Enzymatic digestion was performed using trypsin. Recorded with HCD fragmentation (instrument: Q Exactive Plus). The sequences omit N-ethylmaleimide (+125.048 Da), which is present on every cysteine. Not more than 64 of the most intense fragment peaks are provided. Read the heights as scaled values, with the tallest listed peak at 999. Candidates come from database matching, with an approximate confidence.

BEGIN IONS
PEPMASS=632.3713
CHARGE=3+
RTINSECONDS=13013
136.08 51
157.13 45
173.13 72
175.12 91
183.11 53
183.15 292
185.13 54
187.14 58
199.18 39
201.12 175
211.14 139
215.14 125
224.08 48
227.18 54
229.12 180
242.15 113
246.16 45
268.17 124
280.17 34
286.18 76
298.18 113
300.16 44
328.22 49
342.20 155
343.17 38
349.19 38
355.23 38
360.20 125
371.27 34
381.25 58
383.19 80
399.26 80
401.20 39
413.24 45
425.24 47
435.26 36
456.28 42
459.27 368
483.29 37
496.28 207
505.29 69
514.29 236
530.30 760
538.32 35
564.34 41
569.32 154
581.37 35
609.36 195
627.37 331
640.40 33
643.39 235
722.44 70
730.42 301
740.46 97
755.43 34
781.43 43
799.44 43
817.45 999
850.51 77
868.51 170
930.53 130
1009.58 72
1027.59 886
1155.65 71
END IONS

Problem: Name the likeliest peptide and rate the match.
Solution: LDLATLLQPLSSLAVNAR (almost certain, 99%)

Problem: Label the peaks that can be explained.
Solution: int LA-CO at 157.13, y1 at 175.12, int PL-CO at 183.15, int LA at 185.13, int TL-CO at 187.14, int LL-CO at 199.18, a2 at 201.12, int PL at 211.14, int TL at 215.14, int LL at 227.18, b2 at 229.12, int LQ at 242.15, y2 at 246.16, int LAT-H2O at 268.17, int PLS-H2O at 280.17, int LAT at 286.18, int PLS at 298.18, int DLA at 300.16, int TLL at 328.22, b3 at 342.20, y3-NH3 at 343.17, int LLQ at 355.23, y3 at 360.20, int LATL at 399.26, int DLAT at 401.20, b4 at 413.24, int TLLQ at 456.28, y4 at 459.27, b5-H2O at 496.28, y10-H2O++ at 505.29, y5 at 530.30, y11-H2O++ at 569.32, b6-H2O at 609.36, b6 at 627.37, y6 at 643.39, b7-H2O at 722.44, y7 at 730.42, b7 at 740.46, y8-H2O at 799.44, y8 at 817.45, b8-H2O at 850.51, b8 at 868.51, y9 at 930.53, y10-H2O at 1009.58, y10 at 1027.59, y11 at 1155.65

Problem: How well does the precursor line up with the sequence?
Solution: m/z calculated: 632.3702. Resulting error: +1.7 ppm.